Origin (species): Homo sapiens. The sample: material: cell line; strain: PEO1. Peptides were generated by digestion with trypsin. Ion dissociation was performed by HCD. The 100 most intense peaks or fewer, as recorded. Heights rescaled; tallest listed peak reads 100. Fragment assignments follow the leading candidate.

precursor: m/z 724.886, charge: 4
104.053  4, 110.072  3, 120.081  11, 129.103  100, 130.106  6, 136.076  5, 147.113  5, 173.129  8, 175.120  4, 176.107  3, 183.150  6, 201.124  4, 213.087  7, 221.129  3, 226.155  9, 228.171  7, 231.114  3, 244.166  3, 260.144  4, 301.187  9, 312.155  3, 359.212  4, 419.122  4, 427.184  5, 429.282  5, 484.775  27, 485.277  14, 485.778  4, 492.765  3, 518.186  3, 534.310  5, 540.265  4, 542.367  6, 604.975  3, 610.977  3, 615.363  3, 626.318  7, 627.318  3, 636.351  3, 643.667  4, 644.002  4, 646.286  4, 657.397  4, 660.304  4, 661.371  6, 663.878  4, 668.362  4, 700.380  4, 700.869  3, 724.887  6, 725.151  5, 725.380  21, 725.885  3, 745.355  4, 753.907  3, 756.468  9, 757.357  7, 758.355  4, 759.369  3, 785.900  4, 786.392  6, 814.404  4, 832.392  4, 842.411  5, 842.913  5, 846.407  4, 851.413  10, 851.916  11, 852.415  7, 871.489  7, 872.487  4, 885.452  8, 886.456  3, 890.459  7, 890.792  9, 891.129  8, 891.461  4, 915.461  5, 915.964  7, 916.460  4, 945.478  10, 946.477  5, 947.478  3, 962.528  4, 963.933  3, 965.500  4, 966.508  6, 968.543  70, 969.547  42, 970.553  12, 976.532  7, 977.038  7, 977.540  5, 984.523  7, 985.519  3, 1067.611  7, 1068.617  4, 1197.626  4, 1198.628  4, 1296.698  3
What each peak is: y1 +K = 147.113, y2 +P = 244.166, y3 +G = 301.187, y4 +K = 429.282, y5 +I = 542.367, y6 +D = 657.397, y7 +V = 756.468, y8 +D = 871.489, y9 +P = 968.543, y9++ = 484.775, y10 +V = 1067.611, y10++ = 534.310, y12++ +MK = 663.878, y18++ = 976.532, y25+++ = 890.459, b2 +VK = 228.171, b6 = 646.286, b7 +V = 745.355, b8 +S = 832.392, b9 +L = 945.478, b15++ = 785.900, b16++ +M = 851.413, b17++ +K = 915.461, b18+++ +V = 643.667, y1-H2O = 129.103, y2-H2O = 226.155, b16-H2O++ = 842.411, prec++++ = 724.887, int. SL-CO = 173.129, int. SL = 201.124, int. PD = 213.087, int. MK = 260.144, int. VPD = 312.155, int. MKV = 359.212, int. GDMD = 419.122, int. PDVD = 427.184, int. PDVDI = 540.265, int. PKVEGD = 626.318, int. PDVDIK = 668.362, imm M = 104.053, y1-H2O isotope = 130.106, y9++ isotope = 485.277, y9++ 2nd isotope = 485.778, int. PKVEGD isotope = 627.318, b18+++ isotope = 644.002, b16-H2O++ isotope = 842.913, b16++ isotope = 851.916, b16++ 2nd isotope = 852.415, y8 isotope = 872.487, y25+++ isotope = 890.792, y25+++ 2nd isotope = 891.129, y25+++ 3rd isotope = 891.461, b17++ isotope = 915.964, b17++ 2nd isotope = 916.460, b9 isotope = 946.477, b9 2nd isotope = 947.478, y9 isotope = 969.547, y9 2nd isotope = 970.553, y18++ isotope = 977.038, y18++ 2nd isotope = 977.540, y10 isotope = 1068.617
Suggested sequence: VKGDMDVSLPKVEGDMKVPDVDIKGPK, 0.99
Formula: C126H214N32O41S2 | Bond coverage: 17 of 26 | Protein match: Neuroblast differentiation-associated protein AHNAK (AHNAK, Q09666) | Residues the ladder does not order: V1-K2, G3-D6, P10-D15